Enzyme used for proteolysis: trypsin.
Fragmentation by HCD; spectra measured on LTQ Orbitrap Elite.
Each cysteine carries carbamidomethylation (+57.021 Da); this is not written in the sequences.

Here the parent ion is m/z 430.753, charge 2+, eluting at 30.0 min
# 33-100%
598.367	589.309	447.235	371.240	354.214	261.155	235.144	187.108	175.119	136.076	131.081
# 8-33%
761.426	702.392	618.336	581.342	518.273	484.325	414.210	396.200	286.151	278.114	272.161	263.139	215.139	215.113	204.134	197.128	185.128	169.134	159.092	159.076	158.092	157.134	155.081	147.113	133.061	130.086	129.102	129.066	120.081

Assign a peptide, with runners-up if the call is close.
1) VYNIPVR (very strong)

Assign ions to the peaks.
175.12 = y1, 371.24 = y3, 484.33 = y4, 598.37 = y5, 761.43 = y6, 263.14 = b2, 158.09 = y1-NH3, 354.21 = y3-NH3, 581.34 = y5-NH3, 235.14 = a2, 169.13 = internal PV-CO, 197.13 = internal PV, 278.11 = internal YN, 136.08 = Y immonium

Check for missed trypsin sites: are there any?
The peptide contains none.

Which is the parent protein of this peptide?
B-cell linker protein (Blnk, Q9QUN3), residues 394 to 400.

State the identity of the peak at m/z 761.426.
The ion at m/z 761.426 is y6, corresponding to the last 6 residues (YNIPVR), charge 1+.